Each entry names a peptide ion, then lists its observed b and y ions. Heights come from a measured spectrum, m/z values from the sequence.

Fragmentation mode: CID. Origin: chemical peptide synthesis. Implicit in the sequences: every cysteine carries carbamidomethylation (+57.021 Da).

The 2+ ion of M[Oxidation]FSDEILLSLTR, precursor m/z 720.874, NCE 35
<peaks>
mz 276.167 abund 93 "y2"
mz 295.111 abund 140 "b2"
mz 382.143 abund 56 "b3"
mz 389.251 abund 199 "y3"
mz 408.271 abund 7 "y7++"
mz 476.283 abund 983 "y4"
mz 497.170 abund 79 "b4"
mz 530.306 abund 7 "y9++"
mz 589.367 abund 999 "y5"
mz 626.213 abund 143 "b5"
mz 647.356 abund 35 "y11++"
mz 702.451 abund 777 "y6"
mz 739.297 abund 126 "b6"
mz 815.535 abund 261 "y7"
mz 852.381 abund 243 "b7"
mz 944.578 abund 143 "y8"
mz 965.465 abund 446 "b8"
mz 1052.497 abund 114 "b9"
mz 1059.604 abund 217 "y9"
mz 1146.636 abund 416 "y10"
mz 1165.581 abund 28 "b10"
mz 1266.629 abund 26 "b11"
mz 1293.705 abund 31 "y11"
</peaks>

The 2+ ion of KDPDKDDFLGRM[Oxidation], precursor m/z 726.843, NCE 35
<peaks>
mz 244.129 abund 65 "b2"
mz 322.154 abund 4 "y2"
mz 341.182 abund 47 "b3"
mz 350.169 abund 8 "b6++"
mz 379.176 abund 48 "y3"
mz 435.195 abund 5 "y7++"
mz 456.209 abund 154 "b4"
mz 481.217 abund 12 "b8++"
mz 492.260 abund 43 "y4"
mz 499.242 abund 72 "y8++"
mz 537.759 abund 13 "b9++"
mz 566.269 abund 8 "b10++"
mz 584.304 abund 109 "b5"
mz 605.282 abund 999 "y10++"
mz 639.328 abund 283 "y5"
mz 644.320 abund 481 "b11++"
mz 662.796 abund 322 "y11++"
mz 699.331 abund 209 "b6"
mz 754.355 abund 136 "y6"
mz 814.358 abund 152 "b7"
mz 869.382 abund 106 "y7"
mz 961.426 abund 26 "b8"
mz 997.477 abund 171 "y8"
mz 1074.510 abund 41 "b9"
mz 1112.504 abund 17 "y9"
mz 1131.532 abund 14 "b10"
mz 1209.557 abund 274 "y10"
mz 1287.633 abund 53 "b11"
mz 1324.584 abund 31 "y11"
</peaks>

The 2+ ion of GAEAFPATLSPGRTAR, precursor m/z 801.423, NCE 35
<peaks>
mz 246.156 abund 11 "y2"
mz 258.108 abund 34 "b3"
mz 329.146 abund 89 "b4"
mz 347.204 abund 42 "y3"
mz 429.251 abund 24 "y8++"
mz 476.214 abund 40 "b5"
mz 479.775 abund 47 "y9++"
mz 503.305 abund 22 "y4"
mz 515.294 abund 38 "y10++"
mz 560.326 abund 49 "y5"
mz 563.820 abund 344 "y11++"
mz 573.267 abund 38 "b6"
mz 628.325 abund 34 "b13++"
mz 637.354 abund 128 "y12++"
mz 644.304 abund 75 "b7"
mz 657.379 abund 126 "y6"
mz 672.873 abund 999 "y13++"
mz 678.849 abund 41 "b14++"
mz 714.367 abund 59 "b15++"
mz 737.394 abund 352 "y14++"
mz 744.411 abund 212 "y7"
mz 745.352 abund 84 "b8"
mz 772.913 abund 147 "y15++"
mz 857.495 abund 54 "y8"
mz 858.436 abund 80 "b9"
mz 945.468 abund 81 "b10"
mz 958.543 abund 78 "y9"
mz 1029.580 abund 73 "y10"
mz 1042.520 abund 29 "b11"
mz 1099.542 abund 24 "b12"
mz 1126.633 abund 282 "y11"
mz 1255.643 abund 53 "b13"
mz 1273.701 abund 48 "y12"
mz 1344.738 abund 17 "y13"
mz 1356.691 abund 30 "b14"
mz 1427.728 abund 138 "b15"
mz 1473.781 abund 27 "y14"
</peaks>

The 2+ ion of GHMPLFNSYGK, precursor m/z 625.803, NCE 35
<peaks>
mz 195.088 abund 159 "b2"
mz 204.134 abund 4 "y2"
mz 284.640 abund 1 "y5++"
mz 326.128 abund 357 "b3"
mz 342.170 abund 2 "b6++"
mz 358.174 abund 1 "y6++"
mz 367.198 abund 8 "y3"
mz 399.192 abund 1 "b7++"
mz 423.181 abund 4 "b4"
mz 454.230 abund 13 "y4"
mz 463.243 abund 3 "y8++"
mz 524.239 abund 3 "b9++"
mz 528.763 abund 40 "y9++"
mz 536.265 abund 9 "b5"
mz 552.750 abund 1 "b10++"
mz 568.273 abund 24 "y5"
mz 597.292 abund 19 "y10++"
mz 683.333 abund 17 "b6"
mz 715.341 abund 23 "y6"
mz 797.376 abund 15 "b7"
mz 828.425 abund 16 "y7"
mz 884.408 abund 8 "b8"
mz 925.478 abund 999 "y8"
mz 1047.472 abund 17 "b9"
mz 1056.518 abund 362 "y9"
mz 1104.493 abund 9 "b10"
</peaks>

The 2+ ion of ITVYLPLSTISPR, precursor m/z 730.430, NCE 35
<peaks>
mz 215.139 abund 3 "b2"
mz 272.172 abund 31 "y2"
mz 314.207 abund 7 "b3"
mz 330.687 abund 1 "y6++"
mz 359.204 abund 68 "y3"
mz 387.229 abund 1 "y7++"
mz 435.756 abund 18 "y8++"
mz 472.288 abund 20 "y4"
mz 477.271 abund 106 "b4"
mz 492.298 abund 17 "y9++"
mz 573.336 abund 112 "y5"
mz 590.355 abund 165 "b5"
mz 623.364 abund 28 "y11++"
mz 660.367 abund 47 "y6"
mz 673.888 abund 10 "y12++"
mz 687.408 abund 9 "b6"
mz 773.452 abund 15 "y7"
mz 800.492 abund 16 "b7"
mz 870.504 abund 999 "y8"
mz 887.524 abund 14 "b8"
mz 983.588 abund 138 "y9"
mz 988.571 abund 7 "b9"
mz 1101.655 abund 17 "b10"
mz 1146.652 abund 108 "y10"
mz 1188.688 abund 25 "b11"
mz 1245.720 abund 32 "y11"
mz 1285.740 abund 1 "b12"
mz 1346.768 abund 2 "y12"
</peaks>

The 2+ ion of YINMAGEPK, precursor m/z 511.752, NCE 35
<peaks>
mz 147.113 abund 26 "y1"
mz 244.166 abund 137 "y2"
mz 251.137 abund 21 "y5++"
mz 277.155 abund 219 "b2"
mz 373.208 abund 96 "y3"
mz 391.198 abund 151 "b3"
mz 430.221 abund 183 "y8++"
mz 430.230 abund 183 "y4"
mz 501.267 abund 246 "y5"
mz 522.238 abund 36 "b4"
mz 593.275 abund 95 "b5"
mz 632.307 abund 170 "y6"
mz 650.297 abund 45 "b6"
mz 746.350 abund 999 "y7"
mz 779.339 abund 133 "b7"
mz 859.434 abund 33 "y8"
mz 876.392 abund 151 "b8"
</peaks>

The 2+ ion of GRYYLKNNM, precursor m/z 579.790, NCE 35
<peaks>
mz 214.130 abund 53 "b2"
mz 264.101 abund 107 "y2"
mz 310.165 abund 11 "y5++"
mz 327.174 abund 35 "b5++"
mz 377.193 abund 42 "b3"
mz 378.144 abund 155 "y3"
mz 391.221 abund 99 "b6++"
mz 391.697 abund 37 "y6++"
mz 448.243 abund 271 "b7++"
mz 473.229 abund 34 "y7++"
mz 505.264 abund 938 "b8++"
mz 506.239 abund 385 "y4"
mz 540.257 abund 385 "b4"
mz 551.279 abund 216 "y8++"
mz 619.323 abund 92 "y5"
mz 653.341 abund 892 "b5"
mz 781.436 abund 999 "b6"
mz 782.387 abund 327 "y6"
mz 895.478 abund 290 "b7"
mz 945.450 abund 70 "y7"
mz 1009.521 abund 13 "b8"
</peaks>

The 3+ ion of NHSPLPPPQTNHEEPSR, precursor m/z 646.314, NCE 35
<peaks>
mz 218.601 abund 9 "b4++"
mz 252.109 abund 182 "b2"
mz 262.151 abund 4 "y2"
mz 275.143 abund 6 "b5++"
mz 309.148 abund 6 "y5++"
mz 339.141 abund 128 "b3"
mz 359.204 abund 48 "y3"
mz 372.195 abund 7 "b7++"
mz 377.678 abund 7 "y6++"
mz 434.699 abund 7 "y7++"
mz 436.194 abund 4 "b4"
mz 485.223 abund 15 "y8++"
mz 488.246 abund 25 "y4"
mz 535.275 abund 17 "b10++"
mz 549.252 abund 45 "y9++"
mz 549.278 abund 45 "b5"
mz 592.296 abund 12 "b11++"
mz 597.779 abund 62 "y10++"
mz 617.289 abund 33 "y5"
mz 660.826 abund 6 "b12++"
mz 694.831 abund 999 "y12++"
mz 725.347 abund 14 "b13++"
mz 743.383 abund 5 "b7"
mz 751.373 abund 51 "y13++"
mz 754.348 abund 14 "y6"
mz 789.868 abund 23 "b14++"
mz 799.900 abund 995 "y14++"
mz 838.395 abund 5 "b15++"
mz 843.416 abund 466 "y15++"
mz 868.391 abund 24 "y7"
mz 881.911 abund 12 "b16++"
mz 968.495 abund 7 "b9"
mz 969.438 abund 22 "y8"
mz 1069.542 abund 2 "b10"
mz 1097.497 abund 6 "y9"
mz 1183.585 abund 1 "b11"
mz 1194.550 abund 13 "y10"
mz 1291.603 abund 21 "y11"
mz 1388.655 abund 10 "y12"
</peaks>

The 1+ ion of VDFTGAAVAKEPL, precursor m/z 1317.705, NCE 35
<peaks>
mz 463.219 abund 1 "b4"
mz 486.292 abund 12 "y4"
mz 520.240 abund 1 "b5"
mz 557.329 abund 27 "y5"
mz 591.277 abund 7 "b6"
mz 656.398 abund 11 "y6"
mz 662.314 abund 61 "b7"
mz 727.435 abund 7 "y7"
mz 761.383 abund 85 "b8"
mz 798.472 abund 3 "y8"
mz 832.420 abund 96 "b9"
mz 855.493 abund 7 "y9"
mz 956.541 abund 5 "y10"
mz 960.515 abund 46 "b10"
mz 1089.557 abund 999 "b11"
mz 1103.609 abund 86 "y11"
mz 1186.610 abund 26 "b12"
mz 1218.636 abund 1 "y12"
</peaks>

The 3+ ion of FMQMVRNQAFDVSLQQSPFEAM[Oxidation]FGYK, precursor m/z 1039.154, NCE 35
<peaks>
mz 310.176 abund 14 "y2"
mz 331.154 abund 6 "y5++"
mz 366.673 abund 2 "y6++"
mz 367.198 abund 42 "y3"
mz 397.196 abund 14 "b6++"
mz 407.175 abund 19 "b3"
mz 431.194 abund 9 "y7++"
mz 454.217 abund 10 "b7++"
mz 514.266 abund 97 "y4"
mz 518.247 abund 16 "b8++"
mz 538.215 abund 19 "b4"
mz 553.255 abund 118 "y9++"
mz 553.765 abund 118 "b9++"
mz 596.771 abund 54 "y10++"
mz 627.300 abund 33 "b10++"
mz 637.284 abund 48 "b5"
mz 661.301 abund 167 "y5"
mz 684.813 abund 82 "b11++"
mz 724.829 abund 101 "y12++"
mz 732.339 abund 270 "y6"
mz 734.347 abund 151 "b12++"
mz 781.371 abund 87 "y13++"
mz 793.385 abund 76 "b6"
mz 824.887 abund 220 "y14++"
mz 834.405 abund 104 "b14++"
mz 861.381 abund 161 "y7"
mz 874.422 abund 89 "y15++"
mz 898.435 abund 325 "b15++"
mz 907.428 abund 74 "b7"
mz 931.935 abund 116 "y16++"
mz 962.464 abund 699 "b16++"
mz 1005.980 abund 999 "b17++"
mz 1008.450 abund 296 "y8"
mz 1035.486 abund 5 "b8"
mz 1054.506 abund 39 "b18++"
mz 1105.017 abund 30 "y19++"
mz 1105.502 abund 993 "y9"
mz 1106.523 abund 777 "b9"
mz 1128.040 abund 64 "b19++"
mz 1192.534 abund 985 "y10"
mz 1192.562 abund 985 "b20++"
mz 1240.089 abund 75 "y21++"
mz 1253.592 abund 157 "b10"
mz 1289.623 abund 17 "y22++"
mz 1301.598 abund 171 "b22++"
mz 1320.593 abund 326 "y11"
mz 1355.144 abund 43 "y23++"
mz 1368.619 abund 84 "b11"
mz 1375.132 abund 77 "b23++"
mz 1403.643 abund 63 "b24++"
mz 1448.651 abund 182 "y12"
mz 1467.687 abund 263 "b12"
mz 1484.693 abund 105 "y25++"
mz 1485.175 abund 105 "b25++"
mz 1554.719 abund 90 "b13"
mz 1561.736 abund 43 "y13"
mz 1648.768 abund 104 "y14"
mz 1667.803 abund 97 "b14"
mz 1747.836 abund 3 "y15"
mz 1795.862 abund 52 "b15"
mz 1862.863 abund 7 "y16"
mz 1923.920 abund 24 "b16"
</peaks>

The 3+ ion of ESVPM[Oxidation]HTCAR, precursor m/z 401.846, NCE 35
<peaks>
mz 175.119 abund 1 "y1"
mz 217.082 abund 2 "b2"
mz 246.156 abund 1 "y2"
mz 254.121 abund 1 "y4++"
mz 316.150 abund 2 "b3"
mz 322.650 abund 11 "y5++"
mz 396.168 abund 26 "y6++"
mz 399.676 abund 1 "b7++"
mz 406.187 abund 1 "y3"
mz 413.203 abund 1 "b4"
mz 444.694 abund 999 "y7++"
mz 494.229 abund 19 "y8++"
mz 507.234 abund 1 "y4"
mz 537.745 abund 1 "y9++"
mz 644.293 abund 1 "y5"
</peaks>